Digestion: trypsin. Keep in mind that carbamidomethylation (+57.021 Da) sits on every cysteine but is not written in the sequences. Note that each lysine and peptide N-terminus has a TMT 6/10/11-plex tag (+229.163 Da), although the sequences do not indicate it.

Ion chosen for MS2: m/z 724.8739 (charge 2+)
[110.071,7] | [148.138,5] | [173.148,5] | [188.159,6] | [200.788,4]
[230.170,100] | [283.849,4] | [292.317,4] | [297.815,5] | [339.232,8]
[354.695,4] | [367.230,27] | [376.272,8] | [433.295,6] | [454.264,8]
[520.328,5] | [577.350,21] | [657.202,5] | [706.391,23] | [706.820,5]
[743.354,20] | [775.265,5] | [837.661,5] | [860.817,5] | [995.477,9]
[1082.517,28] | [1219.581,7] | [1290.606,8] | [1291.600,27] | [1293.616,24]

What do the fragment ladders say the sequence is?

A neutral mass of 1447.733 Da follows from the precursor at m/z 724.8739 with charge 2+.

y ladder from the C-terminus, baseline water + proton = 19.018:
y1 376.272: +357.254 = K(+229.16)
y2 433.295: +57.023 = G
y3 520.328: +87.033 = S
y4 577.350: +57.022 = G
y5 706.391: +129.041 = E
y(n) 995.477: +289.086 = possibly C(+57.02) + E
y(n) 1082.517: +87.040 = S
Subtracting the last y ion from MH+: 366.22 = H with the terminal +229.16

b series read N-terminus first; origin at a proton (1.007):
b1 367.230: +366.223 = H with the terminal +229.16
b2 454.264: +87.034 = S
b(n) 743.354: +289.090 = possibly C(+57.02) + E

Combined: HS{289.090}EGSGK. These steps give only the mass of each gap.

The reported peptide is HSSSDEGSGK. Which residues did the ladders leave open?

- SSD: calculated 289.091, observed 289.090
Total: 1447.731 Da calculated, 1447.733 Da from the precursor.

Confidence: confident, 99%
Peaks accounted for: [(230.170, "intact tag"), (1082.517, "y9"), (367.230, "b1"), (706.391, "y5"), (577.350, "y4"), (743.354, "b5"), (995.477, "y8"), (339.232, "a1"), (376.272, "y1"), (454.264, "b2"), (110.071, "imm H"), (433.295, "y2"), (520.328, "y3")]